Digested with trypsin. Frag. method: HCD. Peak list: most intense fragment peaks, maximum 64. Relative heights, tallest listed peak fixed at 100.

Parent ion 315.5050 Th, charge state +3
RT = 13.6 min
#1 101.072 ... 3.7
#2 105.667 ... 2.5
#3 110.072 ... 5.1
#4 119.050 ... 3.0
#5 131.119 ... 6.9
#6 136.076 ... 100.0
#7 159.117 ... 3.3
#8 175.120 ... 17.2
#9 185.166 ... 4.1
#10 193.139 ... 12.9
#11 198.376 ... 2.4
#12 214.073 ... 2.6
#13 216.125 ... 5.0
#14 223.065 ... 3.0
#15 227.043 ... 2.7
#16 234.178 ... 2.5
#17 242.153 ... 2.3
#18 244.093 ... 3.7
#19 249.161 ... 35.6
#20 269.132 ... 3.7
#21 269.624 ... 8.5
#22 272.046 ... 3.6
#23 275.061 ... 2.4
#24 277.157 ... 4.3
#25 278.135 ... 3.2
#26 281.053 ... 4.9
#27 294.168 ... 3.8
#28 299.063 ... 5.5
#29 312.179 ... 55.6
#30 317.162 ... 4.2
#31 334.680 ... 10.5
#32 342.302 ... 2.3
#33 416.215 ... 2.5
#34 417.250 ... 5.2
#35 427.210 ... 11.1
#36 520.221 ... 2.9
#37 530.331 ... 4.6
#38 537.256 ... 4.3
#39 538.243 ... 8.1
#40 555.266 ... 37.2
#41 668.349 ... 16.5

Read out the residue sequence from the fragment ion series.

A precursor at m/z 315.5050 with charge 3+ means a neutral mass of 943.493 Da.

From a start of water plus a proton (19.018), the y ions read from the C-terminal end:
y1 175.120: +156.102 = R
y2 312.179: +137.059 = H
y3 427.210: +115.031 = D
y4 555.266: +128.056 = Q
y5 668.349: +113.083 = L/I
Intact peptide (MH+) less the final y ion: 276.15 = a gap that may be L/I + Y (this step gives no order)

Together the steps give [gap 276.15]LQDHR, with each open stretch written as its mass. Mass does not tell L from I, so L stands for either.

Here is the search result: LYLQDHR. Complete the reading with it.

LY accounts for the 276.15 gap (calc. 276.147).
The peptide's calculated mass is 943.488 Da.

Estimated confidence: 99%
Marked peaks:
ion	m/z
imm. Y	136.08
y2	312.18
y4	555.27
a2	249.16
y1	175.12
y5	668.35
y3	427.21
y5++	334.68
y4-NH3++	269.62
y4-NH3	538.24
imm. H	110.07
y4-H2O	537.26
b2	277.16
y2-H2O	294.17
QD internal	244.09
imm. Q	101.07
y4-H2O++	269.13
y4++	278.14
y6++	416.22
LQ internal	242.15